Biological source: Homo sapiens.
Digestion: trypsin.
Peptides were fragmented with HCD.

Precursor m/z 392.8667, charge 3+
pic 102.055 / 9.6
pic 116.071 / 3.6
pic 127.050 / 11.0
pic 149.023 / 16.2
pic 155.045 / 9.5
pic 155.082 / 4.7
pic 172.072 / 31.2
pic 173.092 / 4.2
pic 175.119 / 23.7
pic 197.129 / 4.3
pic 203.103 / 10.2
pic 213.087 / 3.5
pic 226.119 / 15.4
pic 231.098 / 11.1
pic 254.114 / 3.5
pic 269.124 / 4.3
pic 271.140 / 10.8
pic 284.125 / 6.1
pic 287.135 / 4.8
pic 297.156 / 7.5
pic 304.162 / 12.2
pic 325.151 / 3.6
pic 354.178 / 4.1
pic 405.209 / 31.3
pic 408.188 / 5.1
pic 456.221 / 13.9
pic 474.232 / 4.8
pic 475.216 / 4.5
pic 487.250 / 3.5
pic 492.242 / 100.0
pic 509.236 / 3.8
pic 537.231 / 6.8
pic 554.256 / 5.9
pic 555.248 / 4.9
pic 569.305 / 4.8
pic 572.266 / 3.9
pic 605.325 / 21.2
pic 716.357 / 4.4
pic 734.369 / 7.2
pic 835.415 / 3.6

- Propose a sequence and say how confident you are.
  GNVATEISTER (confidence 99%)

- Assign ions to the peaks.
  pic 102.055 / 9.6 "Imm-E"
pic 116.071 / 3.6 "?"
pic 127.050 / 11.0 "?"
pic 149.023 / 16.2 "?"
pic 155.045 / 9.5 "b2-NH3"
pic 155.082 / 4.7 "internal-AT-H2O"
pic 172.072 / 31.2 "b2"
pic 173.092 / 4.2 "internal-AT"
pic 175.119 / 23.7 "y1"
pic 197.129 / 4.3 "?"
pic 203.103 / 10.2 "internal-TE-CO"
pic 213.087 / 3.5 "internal-TE-H2O"
pic 226.119 / 15.4 "?"
pic 231.098 / 11.1 "internal-TE"
pic 254.114 / 3.5 "b3-NH3"
pic 269.124 / 4.3 "?"
pic 271.140 / 10.8 "b3"
pic 284.125 / 6.1 "?"
pic 287.135 / 4.8 "y2-NH3"
pic 297.156 / 7.5 "?"
pic 304.162 / 12.2 "y2"
pic 325.151 / 3.6 "b4-NH3"
pic 354.178 / 4.1 "?"
pic 405.209 / 31.3 "y3"
pic 408.188 / 5.1 "?"
pic 456.221 / 13.9 "?"
pic 474.232 / 4.8 "y4-H2O"
pic 475.216 / 4.5 "y4-NH3"
pic 487.250 / 3.5 "?"
pic 492.242 / 100.0 "y4"
pic 509.236 / 3.8 "?"
pic 537.231 / 6.8 "?"
pic 554.256 / 5.9 "b6-H2O"
pic 555.248 / 4.9 "?"
pic 569.305 / 4.8 "?"
pic 572.266 / 3.9 "b6"
pic 605.325 / 21.2 "y5"
pic 716.357 / 4.4 "y6-H2O"
pic 734.369 / 7.2 "y6"
pic 835.415 / 3.6 "y7"

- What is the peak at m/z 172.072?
  For m/z 172.072, the assignment is b2: the first 2 residues (GN), charge 1+.

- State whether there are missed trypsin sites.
  No.

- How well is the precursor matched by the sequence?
  The calculated value is m/z 392.8667, and the resulting error is 0.0 ppm.